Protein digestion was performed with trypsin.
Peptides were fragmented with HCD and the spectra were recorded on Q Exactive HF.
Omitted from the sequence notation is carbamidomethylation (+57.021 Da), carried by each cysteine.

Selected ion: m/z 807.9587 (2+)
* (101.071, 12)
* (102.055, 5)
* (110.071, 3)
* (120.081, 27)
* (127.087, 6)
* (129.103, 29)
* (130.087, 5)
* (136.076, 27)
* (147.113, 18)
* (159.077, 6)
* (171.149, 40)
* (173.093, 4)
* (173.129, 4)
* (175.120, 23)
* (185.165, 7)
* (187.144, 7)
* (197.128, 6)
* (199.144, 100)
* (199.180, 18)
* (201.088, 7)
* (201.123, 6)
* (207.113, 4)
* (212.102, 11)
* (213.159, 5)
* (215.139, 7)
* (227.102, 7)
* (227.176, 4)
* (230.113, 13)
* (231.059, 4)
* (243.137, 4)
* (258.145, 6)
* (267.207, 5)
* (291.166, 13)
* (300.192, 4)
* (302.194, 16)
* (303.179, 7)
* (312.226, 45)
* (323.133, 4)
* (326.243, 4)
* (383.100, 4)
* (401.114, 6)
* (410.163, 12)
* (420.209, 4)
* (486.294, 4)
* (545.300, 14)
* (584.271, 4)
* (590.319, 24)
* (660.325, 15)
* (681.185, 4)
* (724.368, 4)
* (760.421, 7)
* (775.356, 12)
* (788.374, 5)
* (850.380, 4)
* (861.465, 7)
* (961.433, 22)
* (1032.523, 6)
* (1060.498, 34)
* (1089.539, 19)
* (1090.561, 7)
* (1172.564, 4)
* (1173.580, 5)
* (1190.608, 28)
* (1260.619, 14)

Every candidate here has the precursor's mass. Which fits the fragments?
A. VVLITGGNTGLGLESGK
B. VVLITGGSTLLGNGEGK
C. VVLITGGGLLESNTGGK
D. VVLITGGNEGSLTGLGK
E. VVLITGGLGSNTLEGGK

The peptide is VVLITGGNTGLGLESGK (A).

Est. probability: 99%
Peak identities:
102.055 imm. E
129.103 y1-H2O
130.087 y1-NH3
147.113 y1
159.077 int(TG)
171.149 a2
185.165 int(VL-CO)
187.144 int(IT-CO)
197.128 int(IT-H2O)
199.144 b2
199.180 int(LI-CO)
213.159 int(VL)
215.139 int(IT)
227.176 int(LI)
291.166 y3
312.226 b3
326.243 int(VLI)
420.209 y4
590.319 y6
760.421 y8
861.465 y9
1032.523 y11
1089.539 y12
1173.580 y13-NH3
1190.608 y13